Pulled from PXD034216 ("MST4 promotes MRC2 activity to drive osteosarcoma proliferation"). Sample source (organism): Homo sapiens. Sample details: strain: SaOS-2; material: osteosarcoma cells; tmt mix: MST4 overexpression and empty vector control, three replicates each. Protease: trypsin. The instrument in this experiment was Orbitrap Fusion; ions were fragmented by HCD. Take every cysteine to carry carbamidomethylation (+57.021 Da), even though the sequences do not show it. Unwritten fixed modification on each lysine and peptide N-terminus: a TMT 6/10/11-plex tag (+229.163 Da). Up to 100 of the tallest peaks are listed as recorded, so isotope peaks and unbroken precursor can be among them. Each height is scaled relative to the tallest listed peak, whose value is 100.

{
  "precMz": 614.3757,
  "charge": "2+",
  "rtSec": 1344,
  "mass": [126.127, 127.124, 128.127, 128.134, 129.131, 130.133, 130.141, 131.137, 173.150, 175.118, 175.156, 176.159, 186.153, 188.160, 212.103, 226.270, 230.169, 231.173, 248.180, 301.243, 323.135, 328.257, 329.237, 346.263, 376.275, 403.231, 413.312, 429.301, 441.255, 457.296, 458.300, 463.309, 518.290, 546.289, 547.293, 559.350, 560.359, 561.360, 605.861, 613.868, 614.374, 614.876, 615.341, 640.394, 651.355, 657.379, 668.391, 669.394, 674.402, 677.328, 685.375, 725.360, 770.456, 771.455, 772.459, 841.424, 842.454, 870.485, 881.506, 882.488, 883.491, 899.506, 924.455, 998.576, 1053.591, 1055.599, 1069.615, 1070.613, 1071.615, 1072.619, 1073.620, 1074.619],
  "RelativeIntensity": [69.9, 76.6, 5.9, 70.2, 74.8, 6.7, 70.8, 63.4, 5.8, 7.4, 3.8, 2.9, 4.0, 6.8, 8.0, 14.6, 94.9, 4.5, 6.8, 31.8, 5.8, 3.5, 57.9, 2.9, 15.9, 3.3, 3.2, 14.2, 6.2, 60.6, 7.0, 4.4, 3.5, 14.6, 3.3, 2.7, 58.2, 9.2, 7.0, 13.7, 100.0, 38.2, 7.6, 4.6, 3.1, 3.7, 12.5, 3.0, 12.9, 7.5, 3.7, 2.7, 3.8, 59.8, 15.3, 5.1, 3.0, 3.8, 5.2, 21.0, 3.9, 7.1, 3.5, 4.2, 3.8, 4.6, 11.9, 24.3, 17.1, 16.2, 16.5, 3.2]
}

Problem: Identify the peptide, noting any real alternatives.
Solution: VQPNPSK (very high)

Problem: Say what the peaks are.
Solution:
376.275  y1 +K
463.309  y2 +S
560.359  y3 +P
674.402  y4 +N
771.455  y5 +P
899.506  y6 +Q
329.237  b1 +V
457.296  b2 +Q
668.391  b4 +PN
657.379  y4-NH3
881.506  y6-H2O
882.488  y6-NH3
441.255  y6-H2O++
301.243  a1
429.301  a2
640.394  a4
605.861  precursor-NH3++
614.374  precursor++
212.103  int PN
230.169  intact tag
126.127  reporter
127.124  reporter
128.127  reporter
128.134  reporter
129.131  reporter
130.133  reporter
130.141  reporter
131.137  reporter
231.173  intact tag M+1
458.300  b2 M+1
561.360  y3 M+1
614.876  precursor++ M+1
669.394  b4 M+1
772.459  y5 M+1
883.491  y6-NH3 M+1

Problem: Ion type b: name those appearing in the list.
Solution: b1, b2 and b4.

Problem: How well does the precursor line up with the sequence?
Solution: By calculation the m/z is 614.3767, which means an error of -1.6 ppm.